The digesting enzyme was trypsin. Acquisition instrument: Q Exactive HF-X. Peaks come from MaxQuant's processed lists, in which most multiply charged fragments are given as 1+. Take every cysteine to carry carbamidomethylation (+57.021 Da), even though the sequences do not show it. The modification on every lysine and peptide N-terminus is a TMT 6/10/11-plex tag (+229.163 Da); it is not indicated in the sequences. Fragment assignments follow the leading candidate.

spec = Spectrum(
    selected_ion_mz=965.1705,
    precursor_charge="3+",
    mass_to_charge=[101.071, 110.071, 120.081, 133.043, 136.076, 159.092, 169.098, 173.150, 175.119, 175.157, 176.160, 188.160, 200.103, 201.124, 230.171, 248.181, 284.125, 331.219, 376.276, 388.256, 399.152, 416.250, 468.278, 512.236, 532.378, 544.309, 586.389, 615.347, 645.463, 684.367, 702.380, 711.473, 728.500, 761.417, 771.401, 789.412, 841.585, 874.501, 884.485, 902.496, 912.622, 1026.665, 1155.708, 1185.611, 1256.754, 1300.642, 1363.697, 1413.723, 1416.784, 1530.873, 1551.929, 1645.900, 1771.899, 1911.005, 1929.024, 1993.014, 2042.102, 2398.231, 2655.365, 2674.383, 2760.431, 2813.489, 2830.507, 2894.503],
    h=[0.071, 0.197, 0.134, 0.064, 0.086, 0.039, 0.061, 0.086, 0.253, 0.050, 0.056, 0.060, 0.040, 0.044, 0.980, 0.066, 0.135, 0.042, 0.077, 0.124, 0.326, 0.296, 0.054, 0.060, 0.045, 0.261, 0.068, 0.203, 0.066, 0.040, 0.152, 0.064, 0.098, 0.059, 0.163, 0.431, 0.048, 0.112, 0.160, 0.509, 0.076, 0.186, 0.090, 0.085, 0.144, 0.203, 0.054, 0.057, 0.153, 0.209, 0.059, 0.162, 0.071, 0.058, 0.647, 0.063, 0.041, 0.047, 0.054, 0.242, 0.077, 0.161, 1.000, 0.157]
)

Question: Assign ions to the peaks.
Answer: {"175.119": "y1+", "532.378": "y2+", "645.463": "y3+", "416.250": "b1+", "544.309": "b2+", "615.347": "b3+", "702.380": "b4+", "789.412": "b5+", "902.496": "b6+", "1185.611": "b9+", "1300.642": "b10+", "1413.723": "b11+", "728.500": "y4-CH4SO+", "841.585": "y5-CH4SO+", "912.622": "y6-CH4SO+", "1026.665": "y7-CH4SO+", "1155.708": "y8-CH4SO+", "1256.754": "y9-CH4SO+", "1416.784": "y10-CH4SO+", "684.367": "b4-H2O+", "771.401": "b5-H2O+", "884.485": "b6-H2O+", "388.256": "a1+", "761.417": "a5+", "874.501": "a6+", "284.125": "int(PAD)", "399.152": "int(PADD)", "512.236": "int(PADDL)", "101.071": "immonium Q", "133.043": "immonium C(cam)", "159.092": "immonium W", "230.171": "tag ion"}

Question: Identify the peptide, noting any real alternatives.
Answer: WQASSLPADDLCTENAIM[+15.9949]LKR
Est. probability: 99%

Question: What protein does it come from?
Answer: Cytoplasmic dynein 1 heavy chain 1 (DYNC1H1, Q14204), residues 3562 to 3582.